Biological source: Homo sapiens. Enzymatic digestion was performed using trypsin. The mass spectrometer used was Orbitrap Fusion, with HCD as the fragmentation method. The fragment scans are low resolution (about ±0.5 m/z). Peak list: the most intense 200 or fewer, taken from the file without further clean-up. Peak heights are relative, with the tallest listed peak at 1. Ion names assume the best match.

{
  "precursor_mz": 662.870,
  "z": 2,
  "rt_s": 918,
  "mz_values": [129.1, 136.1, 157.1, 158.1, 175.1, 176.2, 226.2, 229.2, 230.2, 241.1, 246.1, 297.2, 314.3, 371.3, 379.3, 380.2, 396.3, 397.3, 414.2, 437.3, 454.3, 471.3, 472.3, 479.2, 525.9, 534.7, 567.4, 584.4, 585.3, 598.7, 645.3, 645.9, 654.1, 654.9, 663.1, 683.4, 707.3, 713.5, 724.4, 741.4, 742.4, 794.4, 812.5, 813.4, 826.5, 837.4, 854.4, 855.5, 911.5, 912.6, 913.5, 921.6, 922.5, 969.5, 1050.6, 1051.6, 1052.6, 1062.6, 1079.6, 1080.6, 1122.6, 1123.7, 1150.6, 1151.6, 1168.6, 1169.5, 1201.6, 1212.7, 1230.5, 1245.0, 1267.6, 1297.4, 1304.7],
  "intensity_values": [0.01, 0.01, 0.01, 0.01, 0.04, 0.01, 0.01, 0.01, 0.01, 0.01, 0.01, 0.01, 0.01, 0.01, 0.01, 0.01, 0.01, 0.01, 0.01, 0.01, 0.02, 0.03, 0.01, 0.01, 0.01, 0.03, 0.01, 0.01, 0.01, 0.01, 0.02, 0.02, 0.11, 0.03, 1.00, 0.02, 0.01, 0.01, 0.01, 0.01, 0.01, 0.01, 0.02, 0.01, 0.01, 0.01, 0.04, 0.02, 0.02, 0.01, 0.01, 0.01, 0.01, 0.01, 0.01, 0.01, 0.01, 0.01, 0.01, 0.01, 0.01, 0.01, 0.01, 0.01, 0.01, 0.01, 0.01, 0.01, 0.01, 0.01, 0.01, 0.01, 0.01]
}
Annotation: y1 +R at 175.1, y2 +A at 246.1, y4 +PQ at 471.3, y5 +L at 584.4, y6 +V at 683.4, y7 +E at 812.5, y8 +V at 911.5, y9^2 +R at 534.7, b3 +QER at 414.2, b6 +VEV at 741.4, b7 +L at 854.4, b9 +PQ at 1079.6, b10 +A at 1150.6, y1-H2O at 157.1, y1-NH3 at 158.1, y2-NH3 at 229.2, y4-NH3 at 454.3, y7-H2O at 794.4, y9-NH3 at 1050.6, b2-NH3 at 241.1, b3-H2O at 396.3, b3-NH3 at 397.3, b6-NH3 at 724.4, b7-NH3 at 837.4, b9-NH3 at 1062.6, a7 at 826.5, a9 at 1051.6, a10 at 1122.6, precursor-H2O^2 at 654.1, y4 isotope at 472.3, y5 isotope at 585.3, b6 isotope at 742.4, y7 isotope at 813.4, b7 isotope at 855.5, y8 isotope at 912.6, b9 isotope at 1080.6, b10 isotope at 1151.6
Shortlist:
- QERVEVLPQAR	99%
PTMs: none | Elemental formula: C56H97N19O18 | Theoretical neutral mass: 1323.7259 Da | Intensity explained: 31% | Source protein: Cdc42 effector protein 1 (CDC42EP1, Q00587) | Location: 338-348 | Organism: Homo sapiens | Precursor neutral mass: 1323.725 Da